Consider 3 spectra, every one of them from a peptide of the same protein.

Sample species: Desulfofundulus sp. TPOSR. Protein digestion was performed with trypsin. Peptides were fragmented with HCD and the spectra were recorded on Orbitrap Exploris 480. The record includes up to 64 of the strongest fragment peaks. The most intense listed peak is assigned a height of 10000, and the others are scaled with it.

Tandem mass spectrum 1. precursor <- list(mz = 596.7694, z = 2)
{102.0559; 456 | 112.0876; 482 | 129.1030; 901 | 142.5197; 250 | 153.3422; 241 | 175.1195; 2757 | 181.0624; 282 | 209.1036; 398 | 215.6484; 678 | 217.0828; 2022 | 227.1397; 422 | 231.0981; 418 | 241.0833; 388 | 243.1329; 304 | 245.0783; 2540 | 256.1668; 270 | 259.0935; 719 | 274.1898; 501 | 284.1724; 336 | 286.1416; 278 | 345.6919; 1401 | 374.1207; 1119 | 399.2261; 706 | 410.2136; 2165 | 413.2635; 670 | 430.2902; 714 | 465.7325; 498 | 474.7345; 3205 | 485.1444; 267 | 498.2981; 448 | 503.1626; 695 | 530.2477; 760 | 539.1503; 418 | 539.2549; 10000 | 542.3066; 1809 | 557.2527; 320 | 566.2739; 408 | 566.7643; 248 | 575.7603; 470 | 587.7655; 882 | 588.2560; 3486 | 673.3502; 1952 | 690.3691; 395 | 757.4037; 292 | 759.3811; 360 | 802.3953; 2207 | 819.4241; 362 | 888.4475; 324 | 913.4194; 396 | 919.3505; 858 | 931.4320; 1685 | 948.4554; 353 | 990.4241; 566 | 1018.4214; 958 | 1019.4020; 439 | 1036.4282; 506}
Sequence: DEEEMERVR
Assignment confidence: 99%
Ions assigned: 175.12 (y1) | 274.19 (y2) | 430.29 (y3) | 690.37 (y5) | 345.69 (y5++) | 819.42 (y6) | 410.21 (y6++) | 948.46 (y7) | 474.73 (y7++) | 539.25 (y8++) | 245.08 (b2) | 374.12 (b3) | 503.16 (b4) | 919.35 (b7) | 1018.42 (b8) | 413.26 (y3-NH3) | 542.31 (y4-NH3) | 673.35 (y5-NH3) | 802.40 (y6-NH3) | 931.43 (y7-NH3) | 465.73 (y7-H2O++) | 530.25 (y8-H2O++) | 217.08 (a2) | 990.42 (a8) | 587.77 (p-H2O++) | 588.26 (p-NH3++) | 231.10 (internal-EE-CO) | 241.08 (internal-EE-H2O) | 259.09 (internal-EE) | 102.06 (immonium E) | 112.09 (immonium R-NH3)

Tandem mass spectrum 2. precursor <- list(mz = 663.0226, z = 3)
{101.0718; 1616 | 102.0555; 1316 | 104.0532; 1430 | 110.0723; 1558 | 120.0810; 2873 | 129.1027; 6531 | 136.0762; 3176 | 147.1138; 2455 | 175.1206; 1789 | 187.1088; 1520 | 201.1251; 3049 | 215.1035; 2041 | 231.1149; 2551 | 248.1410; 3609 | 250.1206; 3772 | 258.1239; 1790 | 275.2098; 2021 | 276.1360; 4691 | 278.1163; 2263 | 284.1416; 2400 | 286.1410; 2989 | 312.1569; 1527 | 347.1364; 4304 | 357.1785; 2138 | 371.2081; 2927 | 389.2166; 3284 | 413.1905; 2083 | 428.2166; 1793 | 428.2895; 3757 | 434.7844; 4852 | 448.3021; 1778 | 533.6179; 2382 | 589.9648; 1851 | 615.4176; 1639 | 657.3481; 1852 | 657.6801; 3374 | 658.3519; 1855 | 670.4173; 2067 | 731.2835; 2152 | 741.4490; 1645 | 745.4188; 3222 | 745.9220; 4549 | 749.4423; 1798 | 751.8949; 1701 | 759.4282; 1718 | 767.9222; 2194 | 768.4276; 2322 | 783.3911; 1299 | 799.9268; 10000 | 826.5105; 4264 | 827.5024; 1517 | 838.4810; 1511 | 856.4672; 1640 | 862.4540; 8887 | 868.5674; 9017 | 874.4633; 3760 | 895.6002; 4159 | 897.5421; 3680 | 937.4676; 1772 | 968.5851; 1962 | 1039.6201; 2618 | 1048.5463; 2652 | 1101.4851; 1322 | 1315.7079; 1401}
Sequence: QFLPWEM[Oxidation]GNPGVQVLKK
Assignment confidence: 99%
Ions assigned: 147.11 (y1) | 275.21 (y2) | 615.42 (y5) | 868.57 (y8) | 434.78 (y8++) | 1039.62 (y10) | 1315.71 (y12) | 658.35 (y12++) | 799.93 (y14++) | 533.62 (y14+++) | 856.47 (y15++) | 276.14 (b2) | 389.22 (b3) | 129.10 (y1-H2O) | 767.92 (y14-CH4SO++) | 258.12 (b2-H2O) | 371.21 (b3-H2O) | 783.39 (b6-H2O) | 1101.49 (b9-H2O) | 101.07 (a1) | 248.14 (a2) | 657.35 (p-NH3+++) | 731.28 (internal-PWEM[Oxidation]GN) | 102.06 (immonium E) | 104.05 (immonium M) | 120.08 (immonium F) | 657.68 (p-NH3+++ isotope) | 768.43 (y14-CH4SO++ isotope)

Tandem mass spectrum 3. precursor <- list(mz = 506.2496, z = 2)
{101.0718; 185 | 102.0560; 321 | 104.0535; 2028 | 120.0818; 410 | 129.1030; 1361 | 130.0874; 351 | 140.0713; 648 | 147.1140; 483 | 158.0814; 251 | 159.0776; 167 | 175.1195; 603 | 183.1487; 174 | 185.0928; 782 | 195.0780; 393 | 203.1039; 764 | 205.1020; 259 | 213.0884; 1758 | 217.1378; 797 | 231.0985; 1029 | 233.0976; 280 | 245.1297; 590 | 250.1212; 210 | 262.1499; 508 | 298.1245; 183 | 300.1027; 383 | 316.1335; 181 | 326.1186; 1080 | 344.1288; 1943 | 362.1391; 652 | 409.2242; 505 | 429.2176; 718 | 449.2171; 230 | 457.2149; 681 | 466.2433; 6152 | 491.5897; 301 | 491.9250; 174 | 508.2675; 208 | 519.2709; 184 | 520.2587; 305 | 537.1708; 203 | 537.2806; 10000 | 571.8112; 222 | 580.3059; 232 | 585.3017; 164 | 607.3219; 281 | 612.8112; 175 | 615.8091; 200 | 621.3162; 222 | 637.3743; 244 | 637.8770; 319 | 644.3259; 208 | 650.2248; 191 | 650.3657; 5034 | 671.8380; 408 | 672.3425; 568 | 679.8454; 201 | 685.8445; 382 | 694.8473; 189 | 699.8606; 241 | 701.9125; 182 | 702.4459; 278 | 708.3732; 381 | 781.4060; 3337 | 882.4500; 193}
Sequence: ETMLAGFSR
Assignment confidence: 90%
Ions assigned: 175.12 (y1) | 262.15 (y2) | 409.22 (y3) | 466.24 (y4) | 537.28 (y5) | 650.37 (y6) | 781.41 (y7) | 882.45 (y8) | 231.10 (b2) | 362.14 (b3) | 449.22 (y4-NH3) | 519.27 (y5-H2O) | 520.26 (y5-NH3) | 213.09 (b2-H2O) | 344.13 (b3-H2O) | 457.21 (b4-H2O) | 102.06 (a1) | 203.10 (a2) | 205.10 (internal-TM-CO) | 233.10 (internal-TM) | 104.05 (immonium M) | 120.08 (immonium F)

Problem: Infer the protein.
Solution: Glycolate oxidase (SAMN02745219_02946, A0A1M6KQQ4, Desulfofundulus thermosubterraneus).

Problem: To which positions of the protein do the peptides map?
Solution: ETMLAGFSR (222-230), DEEEMERVR (388-396), QFLPWEMGNPGVQVLKK (425-441).

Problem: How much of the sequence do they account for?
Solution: Coverage: 35 of 461 residues, 8%.